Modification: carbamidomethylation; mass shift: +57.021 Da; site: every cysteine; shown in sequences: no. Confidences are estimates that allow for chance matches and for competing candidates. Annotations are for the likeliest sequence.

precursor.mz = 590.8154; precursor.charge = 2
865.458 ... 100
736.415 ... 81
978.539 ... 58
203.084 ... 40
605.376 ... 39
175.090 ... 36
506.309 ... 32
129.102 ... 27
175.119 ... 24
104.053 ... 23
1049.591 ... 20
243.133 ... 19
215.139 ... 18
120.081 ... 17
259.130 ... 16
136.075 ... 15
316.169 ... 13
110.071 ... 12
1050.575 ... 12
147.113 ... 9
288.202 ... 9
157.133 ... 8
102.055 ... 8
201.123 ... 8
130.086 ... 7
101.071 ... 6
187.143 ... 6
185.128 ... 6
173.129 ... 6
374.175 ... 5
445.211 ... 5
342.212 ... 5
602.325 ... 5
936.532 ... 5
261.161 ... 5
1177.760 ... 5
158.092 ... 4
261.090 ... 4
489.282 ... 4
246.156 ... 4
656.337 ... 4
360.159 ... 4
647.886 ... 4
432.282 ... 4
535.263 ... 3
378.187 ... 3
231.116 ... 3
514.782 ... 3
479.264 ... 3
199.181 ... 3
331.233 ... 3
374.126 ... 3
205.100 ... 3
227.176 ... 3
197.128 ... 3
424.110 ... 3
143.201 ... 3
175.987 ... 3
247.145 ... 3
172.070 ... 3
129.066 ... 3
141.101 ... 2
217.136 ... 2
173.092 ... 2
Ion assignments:
175.12  y1
246.16  y2
506.31  y4
605.38  y5
736.42  y6
865.46  y7
978.54  y8
1049.59  y9
203.08  b2
316.17  b3
445.21  b4
158.09  y1-NH3
342.21  y3-NH3
489.28  y4-NH3
175.09  a2
157.13  int AL-CO
185.13  int AL
215.14  int LE-CO
231.12  int MV
243.13  int LE
247.15  int VF
261.09  int EM
261.16  int FL
360.16  int EMV
374.18  int LEM
102.06  immonium E
104.05  immonium M
120.08  immonium F
Match: MALEMVFLAR
Confidence: 99%
Formula: C53H89N13O13S2
Theoretical neutral mass: 1179.6144 Da
Backbone bonds with an ion: 8 of 9
Protein match: Agrin (Agrn, A2ASQ1)
Measured neutral mass: 1179.616 Da
Stretches of unproven order: F7-L8

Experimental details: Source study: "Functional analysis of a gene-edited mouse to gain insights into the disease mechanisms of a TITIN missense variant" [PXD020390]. Sample from Mus musculus. Heart proteins fractionated into myofilament and cytoplasmic fractions; digestion on S-Trap 96-well plates following the manufacturer's protocol; LC-MS/MS on a Q Exactive. enzyme=trypsin. Spectra were acquired on Q Exactive.